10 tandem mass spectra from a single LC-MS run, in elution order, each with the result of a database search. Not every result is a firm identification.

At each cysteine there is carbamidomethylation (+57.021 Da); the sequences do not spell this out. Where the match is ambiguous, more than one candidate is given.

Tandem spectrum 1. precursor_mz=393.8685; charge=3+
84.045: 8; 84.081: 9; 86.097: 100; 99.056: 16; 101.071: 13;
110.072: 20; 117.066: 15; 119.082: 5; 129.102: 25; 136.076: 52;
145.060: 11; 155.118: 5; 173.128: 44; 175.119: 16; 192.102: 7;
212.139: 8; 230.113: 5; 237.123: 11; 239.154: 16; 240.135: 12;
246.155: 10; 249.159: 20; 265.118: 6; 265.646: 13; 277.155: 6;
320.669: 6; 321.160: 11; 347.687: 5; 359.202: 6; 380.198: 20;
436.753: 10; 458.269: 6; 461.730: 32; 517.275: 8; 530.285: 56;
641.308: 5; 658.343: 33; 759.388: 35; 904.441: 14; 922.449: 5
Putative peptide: GSLYTQHFAR
ID confidence: 0.99
Modifications: none
Intensity explained: 75%
Protein: D-3-phosphoglycerate dehydrogenase (SMACR_03452, A0A8S8ZXM4)
Precursor neutral mass: 1178.584 Da
Assigned peaks:
84.045	imm(Q-NH3)
86.097	imm(L/I)
101.071	imm(Q)
110.072	imm(H)
117.066	a2
136.076	imm(Y)
145.060	b2
175.119	y1
230.113	int. TQ
237.123	int. YT-CO
240.135	b3-H2O
246.155	y2
249.159	int. LY-CO
265.118	int. YT
265.646	y4^2
277.155	int. LY
321.160	y5-NH3^2
380.198	y6^2
461.730	y7^2
530.285	y4
641.308	y5-NH3
658.343	y5
759.388	y6
904.441	y7-H2O
922.449	y7

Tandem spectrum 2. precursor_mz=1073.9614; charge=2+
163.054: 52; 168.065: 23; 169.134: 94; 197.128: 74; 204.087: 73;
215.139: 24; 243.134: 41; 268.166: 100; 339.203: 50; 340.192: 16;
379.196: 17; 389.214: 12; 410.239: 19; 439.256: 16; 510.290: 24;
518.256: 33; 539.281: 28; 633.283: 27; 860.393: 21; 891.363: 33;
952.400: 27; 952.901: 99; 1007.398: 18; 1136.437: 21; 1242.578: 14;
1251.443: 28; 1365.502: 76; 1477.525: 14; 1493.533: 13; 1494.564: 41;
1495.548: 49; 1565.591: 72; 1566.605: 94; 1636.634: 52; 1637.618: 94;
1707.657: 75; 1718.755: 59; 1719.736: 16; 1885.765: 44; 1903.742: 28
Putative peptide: LEPVAAAEN(deam)DEDEEDENQK with an M+1 precursor
ID confidence: 0.80
Other candidates: LEPVAAAENDEDEEDENQK with an M+2 precursor (0.05)
Either deamidation, or the instrument picked a heavier isotope.
Protein: Uncharacterized protein (SMACR_06020, A0A8S8ZFK3)
Precursor neutral mass: 2145.908 Da (M+1 peak)
Assigned peaks, assuming the first:
215.139	a2
243.134	b2
268.166	int. PVA
339.203	int. PVAA
340.192	b3
389.214	y3
410.239	int. PVAAA
439.256	b4
510.290	b5
518.256	y4
539.281	int. PVAAAE
633.283	y5
891.363	y7
952.400	y17^2
952.901	y17^2+i
1365.502	y11
1477.525	y12-NH3
1494.564	y12
1565.591	y13
1566.605	y13+i
1636.634	y14
1707.657	y15
1885.765	y17-H2O
1903.742	y17

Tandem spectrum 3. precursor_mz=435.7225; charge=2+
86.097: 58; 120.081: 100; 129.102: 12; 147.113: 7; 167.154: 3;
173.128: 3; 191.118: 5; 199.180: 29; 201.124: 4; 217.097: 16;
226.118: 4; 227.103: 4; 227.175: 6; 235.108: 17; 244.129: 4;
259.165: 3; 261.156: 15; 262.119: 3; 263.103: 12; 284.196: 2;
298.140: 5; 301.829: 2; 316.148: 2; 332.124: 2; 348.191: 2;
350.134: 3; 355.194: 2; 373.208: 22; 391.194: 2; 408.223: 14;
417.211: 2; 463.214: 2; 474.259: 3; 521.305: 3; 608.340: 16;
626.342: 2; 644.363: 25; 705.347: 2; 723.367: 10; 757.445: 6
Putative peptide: FDSLFNK
ID confidence: 0.99
Modifications: none
Intensity explained: 68%
Protein: Histone H1 (SMACR_05926, A0A8S8ZTV5)
Precursor neutral mass: 869.430 Da
Assigned peaks:
86.097	imm(L/I)
120.081	imm(F)
129.102	y1-H2O
147.113	y1
173.128	int. SL-CO
201.124	int. SL
235.108	a2
244.129	y2-NH3
261.156	y2
262.119	int. FN
263.103	b2
298.140	int. DSL-H2O
316.148	int. DSL
332.124	b3-H2O
348.191	int. SLF
350.134	b3
391.194	y3-NH3
408.223	y3
463.214	b4
521.305	y4
608.340	y5
723.367	y6

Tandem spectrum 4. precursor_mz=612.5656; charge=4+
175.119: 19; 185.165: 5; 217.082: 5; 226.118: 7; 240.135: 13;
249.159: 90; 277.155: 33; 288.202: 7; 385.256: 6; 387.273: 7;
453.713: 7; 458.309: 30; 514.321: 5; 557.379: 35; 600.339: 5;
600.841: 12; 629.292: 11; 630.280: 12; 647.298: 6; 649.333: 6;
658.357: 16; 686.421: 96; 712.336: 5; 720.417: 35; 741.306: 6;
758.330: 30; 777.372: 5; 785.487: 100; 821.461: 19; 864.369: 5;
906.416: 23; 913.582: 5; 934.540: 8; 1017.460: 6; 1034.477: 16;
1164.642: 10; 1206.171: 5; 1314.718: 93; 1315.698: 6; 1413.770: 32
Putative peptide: YLEKENEQVN(deam)GDNKVEVAVLR
ID confidence: 0.90
Modifications: deamidation on N10
Intensity explained: 62%
Protein: Kynurenine formamidase (SMACR_06785, A0A8S8ZPL0)
Precursor neutral mass: 2446.233 Da
Assigned peaks:
175.119	y1
249.159	a2
277.155	b2
288.202	y2
387.273	y3
453.713	b7^2
458.309	y4
514.321	y9^2
557.379	y5
600.339	y11^2
649.333	y12-NH3^2
686.421	y6
777.372	b6
785.487	y7
906.416	b7
913.582	y8
1017.460	b8-NH3
1034.477	b8
1413.770	y13

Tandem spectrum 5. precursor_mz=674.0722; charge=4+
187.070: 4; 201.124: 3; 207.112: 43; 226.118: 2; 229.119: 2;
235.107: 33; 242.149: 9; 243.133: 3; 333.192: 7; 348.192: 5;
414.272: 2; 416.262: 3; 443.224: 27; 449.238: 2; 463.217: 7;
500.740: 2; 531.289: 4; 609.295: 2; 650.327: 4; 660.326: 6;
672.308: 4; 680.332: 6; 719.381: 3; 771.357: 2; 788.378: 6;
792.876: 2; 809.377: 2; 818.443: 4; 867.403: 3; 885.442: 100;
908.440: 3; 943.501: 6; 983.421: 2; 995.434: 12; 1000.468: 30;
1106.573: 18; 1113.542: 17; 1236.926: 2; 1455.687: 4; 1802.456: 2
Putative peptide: TEHGALAEGELELGTGPHNEPGYWK with an M+1 precursor
ID confidence: 0.90
Modifications: none
Intensity explained: 10%
Protein: Dihydroxyacetone kinase (SMACR_07350, A0A8S8ZQ04)
Precursor neutral mass: 2692.260 Da (M+1 peak)
Assigned peaks:
333.192	y2
609.295	b6
650.327	y5
680.332	b7
792.876	y14^2
809.377	b8
995.434	b10
1455.687	y13

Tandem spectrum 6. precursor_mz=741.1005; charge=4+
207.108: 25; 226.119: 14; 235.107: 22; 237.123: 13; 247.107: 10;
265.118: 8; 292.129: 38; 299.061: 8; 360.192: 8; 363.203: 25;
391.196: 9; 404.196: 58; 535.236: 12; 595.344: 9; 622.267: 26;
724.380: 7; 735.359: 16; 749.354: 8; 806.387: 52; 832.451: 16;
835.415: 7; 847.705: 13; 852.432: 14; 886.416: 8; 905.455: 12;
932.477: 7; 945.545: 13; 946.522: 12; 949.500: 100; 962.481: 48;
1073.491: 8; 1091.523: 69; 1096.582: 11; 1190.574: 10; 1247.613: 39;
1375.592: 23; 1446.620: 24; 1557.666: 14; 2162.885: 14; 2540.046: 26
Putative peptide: KLQYVEALYDYQAGSDTEHSMAVGER with an M+1 precursor
ID confidence: 0.60
Precursor neutral mass: 2960.373 Da (M+1 peak)
Assigned peaks:
749.354	y7
832.451	b7
886.416	y8
945.545	b8
1375.592	y13
1446.620	y14
1557.666	y15-NH3

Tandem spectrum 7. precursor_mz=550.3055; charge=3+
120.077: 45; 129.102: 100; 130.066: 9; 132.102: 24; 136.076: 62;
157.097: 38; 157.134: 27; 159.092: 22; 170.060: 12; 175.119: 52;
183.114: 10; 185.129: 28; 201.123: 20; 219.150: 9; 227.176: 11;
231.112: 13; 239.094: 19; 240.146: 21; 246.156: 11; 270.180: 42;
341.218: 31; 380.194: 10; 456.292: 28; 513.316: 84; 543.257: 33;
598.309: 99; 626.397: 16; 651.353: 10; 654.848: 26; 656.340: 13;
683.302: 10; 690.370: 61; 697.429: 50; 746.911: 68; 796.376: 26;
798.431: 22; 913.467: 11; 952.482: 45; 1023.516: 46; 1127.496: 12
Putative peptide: GVLALPTYDAIGPIAR and a sodium ion in place of a proton (+21.982 Da), position not fixed by the fragments
ID confidence: 0.90
Protein: Amidase domain-containing protein (SMACR_07005, A0A8S8ZT19)
Precursor neutral mass: 1647.895 Da
Assigned peaks:
129.102	a2
136.076	imm(Y)
157.097	b2
157.134	int. LA-CO
175.119	y1
185.129	int. LA
246.156	y2
270.180	b3
341.218	b4
456.292	y4
513.316	y5
598.309	y11^2
626.397	y6
654.848	y12^2
683.302	int. PTYD(na)AI
690.370	y13^2
697.429	y7
746.911	y14^2
952.482	b9
1023.516	b10

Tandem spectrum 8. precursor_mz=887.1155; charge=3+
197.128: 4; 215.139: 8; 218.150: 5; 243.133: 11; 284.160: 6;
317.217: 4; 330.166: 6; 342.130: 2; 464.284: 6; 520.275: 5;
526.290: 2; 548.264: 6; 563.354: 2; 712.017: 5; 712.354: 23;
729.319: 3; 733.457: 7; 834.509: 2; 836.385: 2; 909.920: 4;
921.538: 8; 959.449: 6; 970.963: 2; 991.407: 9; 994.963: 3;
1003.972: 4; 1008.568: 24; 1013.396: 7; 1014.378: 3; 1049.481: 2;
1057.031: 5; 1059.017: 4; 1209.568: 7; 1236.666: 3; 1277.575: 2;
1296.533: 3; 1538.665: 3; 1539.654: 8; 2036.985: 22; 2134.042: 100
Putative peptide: LESPVPPFGGTGDFDISSTGLVFVAK with a sodium ion in place of a proton (+21.982 Da) (unlocalised)
ID confidence: 0.90
Protein: Dipeptidyl-peptidase V (SMACR_04565, A0A8S9A5Q7)
Precursor neutral mass: 2658.325 Da
Assigned peaks:
197.128	int. PV
215.139	a2
218.150	y2
243.133	b2
284.160	int. SPV
317.217	y3
330.166	b3
464.284	y4
526.290	b5
563.354	y5
733.457	y7
834.509	y8
921.538	y9
1008.568	y10
1059.017	y21-NH3^2
1236.666	y12
1538.665	b15
2036.985	y20
2134.042	y21

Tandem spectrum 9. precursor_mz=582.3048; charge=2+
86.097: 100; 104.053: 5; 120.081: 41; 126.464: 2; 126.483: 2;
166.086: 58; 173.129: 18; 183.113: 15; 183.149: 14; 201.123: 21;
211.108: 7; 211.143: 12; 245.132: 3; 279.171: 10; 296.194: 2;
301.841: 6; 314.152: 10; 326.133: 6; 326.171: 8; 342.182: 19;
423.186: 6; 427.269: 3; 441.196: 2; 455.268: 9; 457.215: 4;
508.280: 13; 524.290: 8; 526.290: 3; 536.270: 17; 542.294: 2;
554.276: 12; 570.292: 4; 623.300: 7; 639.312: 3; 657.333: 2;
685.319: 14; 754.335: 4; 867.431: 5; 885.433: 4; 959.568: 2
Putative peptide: EVDPIMLSIF
ID confidence: 0.99
Modifications: none
Intensity explained: 78%
Protein: 5-oxoprolinase (SMACR_03136, A0A8S8ZXX1)
Precursor neutral mass: 1162.595 Da
Assigned peaks:
86.097	imm(L/I)
104.053	imm(M)
120.081	imm(F)
166.086	y1
183.149	int. PI-CO
201.123	a2
211.108	b2-H2O
211.143	int. PI
245.132	int. IM
279.171	y2
326.133	b3-H2O
326.171	int. DPI
342.182	int. PIM
423.186	b4-H2O
441.196	b4
455.268	int. PIML
536.270	b5-H2O
542.294	int. PIMLS
554.276	b5
685.319	b6
867.431	b8-H2O
885.433	b8

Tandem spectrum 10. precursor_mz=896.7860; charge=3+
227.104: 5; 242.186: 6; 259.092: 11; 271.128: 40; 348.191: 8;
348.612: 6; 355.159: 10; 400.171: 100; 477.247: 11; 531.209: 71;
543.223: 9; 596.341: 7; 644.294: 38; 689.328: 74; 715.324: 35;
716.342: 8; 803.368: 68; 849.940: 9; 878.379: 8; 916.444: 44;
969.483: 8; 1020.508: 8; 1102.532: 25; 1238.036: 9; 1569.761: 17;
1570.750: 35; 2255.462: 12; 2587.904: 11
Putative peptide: (fo)-IEEMLAYLKPEQLWINPDCGLK
ID confidence: 0.90
Modifications: formylation on the N-terminus
Intensity explained: 84%
Protein: 5-methyltetrahydropteroyltriglutamate--homocysteine S-methyltransferase (SMACR_05345, A0A8S8ZWH3)
Precursor neutral mass: 2687.336 Da
Assigned peaks:
227.104	int. PE
242.186	y2-H2O
259.092	int. EE
271.128	b2
348.191	int. LAY
355.159	int. PEQ
400.171	b3
477.247	y4
531.209	b4
543.223	int. PDCGL
644.294	b5
689.328	y6
715.324	b6
803.368	y7
878.379	b7
916.444	y8
1102.532	y9
1569.761	y13

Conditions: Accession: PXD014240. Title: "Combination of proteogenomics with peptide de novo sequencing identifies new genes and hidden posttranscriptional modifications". organism=Sordaria macrospora. Recorded for this sample: strain: R19027 (wild type); genotype: wild type; genome: PRJNA391581; material: mycelium; time: 7 days; medium: BMM liquid medium; method: trypsin digestion, pH 8. The proteins underwent trypsin digestion.